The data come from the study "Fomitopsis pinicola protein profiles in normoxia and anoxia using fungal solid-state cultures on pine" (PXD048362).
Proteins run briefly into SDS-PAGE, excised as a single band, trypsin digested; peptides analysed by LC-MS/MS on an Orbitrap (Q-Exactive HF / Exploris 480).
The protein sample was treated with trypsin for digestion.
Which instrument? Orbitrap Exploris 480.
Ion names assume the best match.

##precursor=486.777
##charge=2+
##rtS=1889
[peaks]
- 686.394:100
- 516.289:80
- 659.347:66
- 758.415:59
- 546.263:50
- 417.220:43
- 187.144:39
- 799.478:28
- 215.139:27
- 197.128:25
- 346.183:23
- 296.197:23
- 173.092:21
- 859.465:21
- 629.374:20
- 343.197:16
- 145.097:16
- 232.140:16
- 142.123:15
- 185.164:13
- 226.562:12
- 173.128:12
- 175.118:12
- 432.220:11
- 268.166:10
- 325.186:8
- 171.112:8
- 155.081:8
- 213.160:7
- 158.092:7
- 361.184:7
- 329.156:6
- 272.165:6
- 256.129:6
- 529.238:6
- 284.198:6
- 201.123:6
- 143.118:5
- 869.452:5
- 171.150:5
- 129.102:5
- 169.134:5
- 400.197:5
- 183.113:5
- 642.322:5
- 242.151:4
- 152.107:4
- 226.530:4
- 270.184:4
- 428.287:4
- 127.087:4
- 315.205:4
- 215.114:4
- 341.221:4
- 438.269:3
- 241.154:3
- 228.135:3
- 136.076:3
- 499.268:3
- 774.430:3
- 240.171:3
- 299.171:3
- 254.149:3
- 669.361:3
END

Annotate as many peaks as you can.
175.12 [y1 +R] | 232.14 [y2 +G] | 361.18 [y3 +E] | 432.22 [y4 +A] | 546.26 [y5 +N] | 659.35 [y6 +L] | 758.42 [y7 +V] | 859.47 [y8 +T] | 215.14 [b2 +LT] | 158.09 [y1-NH3] | 215.11 [y2-NH3] | 529.24 [y5-NH3] | 642.32 [y6-NH3] | 197.13 [b2-H2O] | 296.20 [b3-H2O] | 187.14 [a2] | 299.17 [internal LNA]

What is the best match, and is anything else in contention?
LTVLNAEGR [0.99]
Apparently also in the isolation window: ATIGIVAGGGR [z=2] - 173.09 [b2] | 343.20 [b4] | 346.18 [y4] | 417.22 [y5] | 516.29 [y6] | 629.37 [y7] | 686.39 [y8] | 799.48 [y9]